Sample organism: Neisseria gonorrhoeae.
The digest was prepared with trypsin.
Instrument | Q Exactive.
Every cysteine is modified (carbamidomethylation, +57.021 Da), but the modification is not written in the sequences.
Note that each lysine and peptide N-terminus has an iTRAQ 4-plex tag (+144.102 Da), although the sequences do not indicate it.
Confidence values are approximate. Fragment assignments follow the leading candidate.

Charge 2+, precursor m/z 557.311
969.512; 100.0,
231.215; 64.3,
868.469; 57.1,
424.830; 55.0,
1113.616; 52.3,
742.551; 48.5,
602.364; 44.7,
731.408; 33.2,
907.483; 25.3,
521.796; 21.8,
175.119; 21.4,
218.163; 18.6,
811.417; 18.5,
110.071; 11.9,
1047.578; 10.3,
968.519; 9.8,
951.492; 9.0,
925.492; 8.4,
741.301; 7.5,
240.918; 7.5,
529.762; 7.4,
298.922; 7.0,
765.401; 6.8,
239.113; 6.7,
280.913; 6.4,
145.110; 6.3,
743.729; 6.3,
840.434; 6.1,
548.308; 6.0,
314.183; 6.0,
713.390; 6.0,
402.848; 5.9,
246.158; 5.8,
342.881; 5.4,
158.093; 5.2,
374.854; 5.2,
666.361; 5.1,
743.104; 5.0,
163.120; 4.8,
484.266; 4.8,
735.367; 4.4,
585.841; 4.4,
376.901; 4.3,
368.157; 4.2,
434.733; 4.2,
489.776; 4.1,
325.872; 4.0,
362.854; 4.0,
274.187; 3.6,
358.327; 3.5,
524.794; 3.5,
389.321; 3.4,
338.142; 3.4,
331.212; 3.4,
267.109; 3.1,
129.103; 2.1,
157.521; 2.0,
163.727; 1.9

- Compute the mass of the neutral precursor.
  Take the m/z, subtract 1.00728, multiply what remains by 2, and you get 1112.607 Da.

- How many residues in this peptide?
  Peptide length = 9 residues.

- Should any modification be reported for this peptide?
  No, nothing to report.

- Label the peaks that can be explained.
  868.469	y8
1113.616	precursor
602.364	y6
731.408	y7
175.119	y1
218.163	a1
110.071	immonium H
765.401	b6-H2O
145.110	cleaved tag
840.434	b7
548.308	precursor-H2O++
314.183	y3-NH3
713.390	y7-H2O
246.158	b1
158.093	y1-NH3
484.266	a3
434.733	y8++
274.187	y2
331.212	y3

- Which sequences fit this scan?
  THEASLGVR [very strong]

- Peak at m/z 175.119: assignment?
  m/z 175.119 is assigned as y1, that is, the last residue (R), charge 1+.

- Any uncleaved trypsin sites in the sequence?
  No missed sites.

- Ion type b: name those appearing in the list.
  b1 and b7.

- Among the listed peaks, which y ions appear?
  y1, y2, y3, y6, y7 and y8.